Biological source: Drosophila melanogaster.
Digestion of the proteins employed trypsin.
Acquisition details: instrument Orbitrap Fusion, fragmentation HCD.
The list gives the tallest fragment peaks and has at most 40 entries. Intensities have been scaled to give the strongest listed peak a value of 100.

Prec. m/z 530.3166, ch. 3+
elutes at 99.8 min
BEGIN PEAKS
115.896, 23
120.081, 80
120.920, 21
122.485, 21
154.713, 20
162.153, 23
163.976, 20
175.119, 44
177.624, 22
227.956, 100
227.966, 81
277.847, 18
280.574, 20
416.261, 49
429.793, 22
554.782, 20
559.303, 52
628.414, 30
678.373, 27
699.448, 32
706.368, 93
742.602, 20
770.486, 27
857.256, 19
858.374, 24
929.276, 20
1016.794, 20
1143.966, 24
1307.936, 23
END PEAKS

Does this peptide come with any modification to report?
Yes, record a TMT 6/10/11-plex tag on the N-terminus.

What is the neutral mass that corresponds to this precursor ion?
Using (m/z − 1.00728) × 3, the mass is 1587.928 Da.

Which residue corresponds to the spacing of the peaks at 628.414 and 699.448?
The spacing of 71.034 matches alanine (A), whose residue mass is 71.037.

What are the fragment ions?
706.37 b4; 120.08 imm. F; 559.30 b3; 416.26 y4; 175.12 y1; 699.45 y7; 628.41 y6; 770.49 y8; 678.37 a4

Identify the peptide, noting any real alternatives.
[TMT6plex]-NQSFIAAVIGAIR
Conf.: 0.99
Could also be: none found

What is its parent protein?
Cornetto, isoform C (corn, Q8IQ73), residues 676 to 688.

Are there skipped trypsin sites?
None were missed.